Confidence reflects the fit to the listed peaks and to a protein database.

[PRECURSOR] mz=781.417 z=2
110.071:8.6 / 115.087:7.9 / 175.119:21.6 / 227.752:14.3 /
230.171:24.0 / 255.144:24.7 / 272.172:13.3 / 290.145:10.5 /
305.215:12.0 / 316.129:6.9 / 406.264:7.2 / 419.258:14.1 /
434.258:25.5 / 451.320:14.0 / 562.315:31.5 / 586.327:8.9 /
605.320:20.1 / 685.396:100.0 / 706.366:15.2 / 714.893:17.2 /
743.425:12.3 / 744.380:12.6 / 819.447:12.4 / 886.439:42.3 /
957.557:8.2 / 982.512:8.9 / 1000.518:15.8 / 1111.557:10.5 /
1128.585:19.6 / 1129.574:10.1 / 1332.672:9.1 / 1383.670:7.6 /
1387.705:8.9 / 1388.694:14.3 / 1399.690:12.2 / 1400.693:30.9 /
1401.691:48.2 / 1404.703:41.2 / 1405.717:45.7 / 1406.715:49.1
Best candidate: (tmtpro)-EQPW(diox)VSVQPR
Probability correct: 90%
Modified residues: a TMTpro tag on the N-terminus and dioxidation on W4; Formula: C63[13C]7H109N17[15N]2O21; Explained intensity: 44%; Cleavages seen: 6 of 9; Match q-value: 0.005; Protein: Cytoplasmic dynein 1 heavy chain 1 (DYNC1H1, Q14204); Position in protein: 1348-1357; Protein's organism: Homo sapiens; Observed mass: 1560.819 Da; Order taken from the database: P3-W4, S6-Q8
Fragment assignments:
110.071:8.6 = ? / 115.087:7.9 = ? / 175.119:21.6 = y1 / 227.752:14.3 = ? /
230.171:24.0 = ? / 255.144:24.7 = y2-NH3 / 272.172:13.3 = y2 / 290.145:10.5 = ? /
305.215:12.0 = cleaved tag / 316.129:6.9 = int(PW(diox)) / 406.264:7.2 = a1 / 419.258:14.1 = ? /
434.258:25.5 = b1 / 451.320:14.0 = ? / 562.315:31.5 = b2 / 586.327:8.9 = y5 /
605.320:20.1 = ? / 685.396:100.0 = y6 / 706.366:15.2 = ? / 714.893:17.2 = ? /
743.425:12.3 = ? / 744.380:12.6 = ? / 819.447:12.4 = ? / 886.439:42.3 = y7-NH3 /
957.557:8.2 = ? / 982.512:8.9 = y8-H2O / 1000.518:15.8 = y8 / 1111.557:10.5 = y9-NH3 /
1128.585:19.6 = y9 / 1129.574:10.1 = ? / 1332.672:9.1 = ? / 1383.670:7.6 = ? /
1387.705:8.9 = b9 / 1388.694:14.3 = ? / 1399.690:12.2 = ? / 1400.693:30.9 = ? /
1401.691:48.2 = ? / 1404.703:41.2 = ? / 1405.717:45.7 = ? / 1406.715:49.1 = ?

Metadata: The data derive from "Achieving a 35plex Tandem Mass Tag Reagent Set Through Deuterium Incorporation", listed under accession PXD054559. The sample comes from Homo sapiens. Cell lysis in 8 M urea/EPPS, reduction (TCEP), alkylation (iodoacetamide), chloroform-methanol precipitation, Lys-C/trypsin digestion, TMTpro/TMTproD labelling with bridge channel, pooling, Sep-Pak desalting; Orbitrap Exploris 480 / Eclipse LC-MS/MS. The protein sample was treated with trypsin for digestion. Fragmentation = HCD.